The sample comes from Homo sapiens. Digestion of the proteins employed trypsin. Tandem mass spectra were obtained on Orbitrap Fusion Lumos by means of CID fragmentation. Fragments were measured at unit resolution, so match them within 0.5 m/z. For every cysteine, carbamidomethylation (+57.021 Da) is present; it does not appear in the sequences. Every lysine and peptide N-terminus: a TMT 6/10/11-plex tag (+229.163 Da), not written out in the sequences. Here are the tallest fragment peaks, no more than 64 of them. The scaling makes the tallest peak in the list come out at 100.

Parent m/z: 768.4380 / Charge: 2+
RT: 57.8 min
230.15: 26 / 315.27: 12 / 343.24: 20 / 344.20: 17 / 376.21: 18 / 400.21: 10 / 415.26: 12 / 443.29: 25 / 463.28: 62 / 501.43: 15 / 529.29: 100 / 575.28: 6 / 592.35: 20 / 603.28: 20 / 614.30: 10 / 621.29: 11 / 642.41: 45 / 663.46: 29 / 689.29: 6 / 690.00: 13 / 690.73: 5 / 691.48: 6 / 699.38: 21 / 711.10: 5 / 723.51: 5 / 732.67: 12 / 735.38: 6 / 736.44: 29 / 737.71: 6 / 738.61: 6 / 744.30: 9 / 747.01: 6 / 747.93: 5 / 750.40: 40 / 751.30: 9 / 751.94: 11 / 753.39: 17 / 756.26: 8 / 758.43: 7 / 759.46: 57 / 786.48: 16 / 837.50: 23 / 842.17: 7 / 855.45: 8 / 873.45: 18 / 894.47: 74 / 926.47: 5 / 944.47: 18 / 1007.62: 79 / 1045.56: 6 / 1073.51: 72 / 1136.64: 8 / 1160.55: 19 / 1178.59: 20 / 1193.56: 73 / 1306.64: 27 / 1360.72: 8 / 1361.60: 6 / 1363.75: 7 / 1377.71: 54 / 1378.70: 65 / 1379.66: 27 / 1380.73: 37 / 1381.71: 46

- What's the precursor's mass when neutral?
  In daltons, 1534.861, from (m/z − 1.00728) × 2.

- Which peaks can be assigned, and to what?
  - 315.27: a1
- 343.24: b1
- 376.21: y1
- 400.21: b2
- 463.28: y2
- 501.43: a3
- 529.29: b3
- 575.28: y3-NH3
- 592.35: y3
- 614.30: a4
- 642.41: b4
- 663.46: y4
- 699.38: b5
- 750.40: y5
- 751.30: y5 13C
- 758.43: a6
- 759.46: parent-H2O++
- 786.48: b6
- 837.50: y6
- 855.45: b7-H2O
- 873.45: b7
- 894.47: y7
- 926.47: b8-H2O
- 944.47: b8
- 1007.62: y8
- 1045.56: a9
- 1073.51: b9
- 1136.64: y9
- 1160.55: b10
- 1193.56: y10

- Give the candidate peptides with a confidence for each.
  LGELGSSAESK 99%